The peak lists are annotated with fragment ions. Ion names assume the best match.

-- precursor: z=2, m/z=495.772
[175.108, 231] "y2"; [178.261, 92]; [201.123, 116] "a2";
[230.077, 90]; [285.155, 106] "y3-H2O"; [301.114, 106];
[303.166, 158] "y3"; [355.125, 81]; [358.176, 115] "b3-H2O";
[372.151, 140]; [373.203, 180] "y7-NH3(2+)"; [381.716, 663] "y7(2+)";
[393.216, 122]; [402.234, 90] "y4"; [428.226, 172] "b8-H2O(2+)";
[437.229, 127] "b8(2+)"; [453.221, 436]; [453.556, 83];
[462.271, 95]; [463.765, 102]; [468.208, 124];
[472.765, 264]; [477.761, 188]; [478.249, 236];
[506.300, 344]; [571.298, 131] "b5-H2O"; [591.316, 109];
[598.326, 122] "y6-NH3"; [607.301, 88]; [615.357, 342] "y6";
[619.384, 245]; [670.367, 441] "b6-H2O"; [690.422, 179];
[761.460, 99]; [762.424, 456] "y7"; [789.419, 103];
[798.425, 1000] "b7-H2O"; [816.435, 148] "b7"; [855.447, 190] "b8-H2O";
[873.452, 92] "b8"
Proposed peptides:
1. EVFGRVQGV 0.99
Modifications: none
Calculated monoisotopic mass: 989.5294 Da
Cleavages seen: 6 of 8
Protein: Acylphosphatase-2 (ACYP2, P14621)
Protein's organism: Homo sapiens
Likely interfering peptide: DNAAIIM[Oxidation]KV/2 at m/z 495.77, with b2 230.077, b3 301.114, b4 372.151, y3 393.216, y4 506.300, y5 619.384, y6 690.422, y7 761.460

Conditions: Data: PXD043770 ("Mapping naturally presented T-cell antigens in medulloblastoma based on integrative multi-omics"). organism=Homo sapiens. Experimental condition: material: brain tumor tissue; clinical group: medulloblastoma; extract: HLA class I immunoprecipitation (W6/32). Digestion protocol: none (no protease). For these measurements the instrument was Orbitrap Fusion Lumos and fragmentation was done by CID.